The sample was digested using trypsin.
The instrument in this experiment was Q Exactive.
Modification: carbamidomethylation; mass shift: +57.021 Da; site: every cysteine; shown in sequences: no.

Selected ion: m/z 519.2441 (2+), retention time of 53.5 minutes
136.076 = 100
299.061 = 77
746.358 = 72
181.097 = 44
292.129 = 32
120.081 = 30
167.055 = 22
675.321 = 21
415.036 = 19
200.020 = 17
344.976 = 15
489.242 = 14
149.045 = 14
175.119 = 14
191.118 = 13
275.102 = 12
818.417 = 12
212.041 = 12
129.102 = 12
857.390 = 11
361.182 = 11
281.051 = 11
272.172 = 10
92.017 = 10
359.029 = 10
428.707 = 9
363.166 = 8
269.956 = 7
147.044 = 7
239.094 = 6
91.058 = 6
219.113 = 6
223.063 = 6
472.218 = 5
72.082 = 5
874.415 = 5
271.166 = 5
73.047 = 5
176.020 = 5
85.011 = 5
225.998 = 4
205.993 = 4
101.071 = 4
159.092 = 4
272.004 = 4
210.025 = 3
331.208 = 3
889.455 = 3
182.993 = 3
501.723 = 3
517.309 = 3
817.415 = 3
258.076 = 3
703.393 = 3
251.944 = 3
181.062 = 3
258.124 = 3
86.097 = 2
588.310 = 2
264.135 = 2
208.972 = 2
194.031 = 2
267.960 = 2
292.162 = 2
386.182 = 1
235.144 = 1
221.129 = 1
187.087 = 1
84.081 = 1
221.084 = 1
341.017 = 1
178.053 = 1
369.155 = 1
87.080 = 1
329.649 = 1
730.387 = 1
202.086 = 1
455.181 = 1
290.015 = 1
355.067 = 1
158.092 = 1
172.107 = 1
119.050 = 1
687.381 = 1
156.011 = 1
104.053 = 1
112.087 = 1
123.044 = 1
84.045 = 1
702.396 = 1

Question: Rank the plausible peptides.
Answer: YQAWQGER
P(correct): 99%

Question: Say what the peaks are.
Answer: 84.045 Imm-E-H2O, 101.071 Imm-Q, 112.087 Imm-R-NH3, 136.076 Imm-Y, 158.092 y1-NH3, 159.092 Imm-W, 175.119 y1, 258.124 int AW, 264.135 a2, 275.102 b2-NH3, 292.129 b2, 329.649 y5-NH3²⁺, 361.182 y3, 363.166 b3, 386.182 int QAW, 428.707 y7-H2O²⁺, 472.218 y4-NH3, 489.242 y4, 675.321 y5, 746.358 y6, 857.390 y7-NH3, 874.415 y7